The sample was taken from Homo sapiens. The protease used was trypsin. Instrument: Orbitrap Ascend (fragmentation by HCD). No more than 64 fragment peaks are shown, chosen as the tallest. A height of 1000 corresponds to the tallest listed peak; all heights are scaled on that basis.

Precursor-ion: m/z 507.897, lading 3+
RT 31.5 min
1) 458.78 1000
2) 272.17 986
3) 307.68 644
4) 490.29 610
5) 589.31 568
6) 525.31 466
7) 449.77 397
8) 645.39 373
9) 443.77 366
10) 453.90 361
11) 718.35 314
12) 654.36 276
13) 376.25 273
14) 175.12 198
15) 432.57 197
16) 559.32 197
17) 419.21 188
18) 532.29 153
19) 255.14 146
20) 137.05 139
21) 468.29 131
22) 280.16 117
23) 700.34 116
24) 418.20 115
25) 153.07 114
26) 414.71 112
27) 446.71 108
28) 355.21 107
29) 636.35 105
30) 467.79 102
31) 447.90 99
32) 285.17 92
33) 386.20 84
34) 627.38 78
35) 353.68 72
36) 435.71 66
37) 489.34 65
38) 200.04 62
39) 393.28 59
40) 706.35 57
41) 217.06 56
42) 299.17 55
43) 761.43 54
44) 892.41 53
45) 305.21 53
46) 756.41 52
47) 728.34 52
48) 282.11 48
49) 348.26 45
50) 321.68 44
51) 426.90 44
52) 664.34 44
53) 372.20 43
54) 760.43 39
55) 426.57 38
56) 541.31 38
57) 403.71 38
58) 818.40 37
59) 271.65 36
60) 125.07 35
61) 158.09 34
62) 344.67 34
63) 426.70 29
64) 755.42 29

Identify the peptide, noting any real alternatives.
  (tmtpro)-ANS(ph)M(ox)EGLM(ox)PR (prob. 99%)

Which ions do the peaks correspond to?
158.09 -> y1-17; 175.12 -> y1; 255.14 -> y2-17; 272.17 -> y2; 305.21 -> intact tag; 348.26 -> a1; 355.21 -> y3-64; 376.25 -> b1; 419.21 -> y3; 468.29 -> y4-64; 490.29 -> b2; 525.31 -> y5-64; 532.29 -> y4; 559.32 -> b3-98; 589.31 -> y5; 654.36 -> y6-64; 700.34 -> y6-18; 706.35 -> b4-98; 718.35 -> y6; 892.41 -> b6-98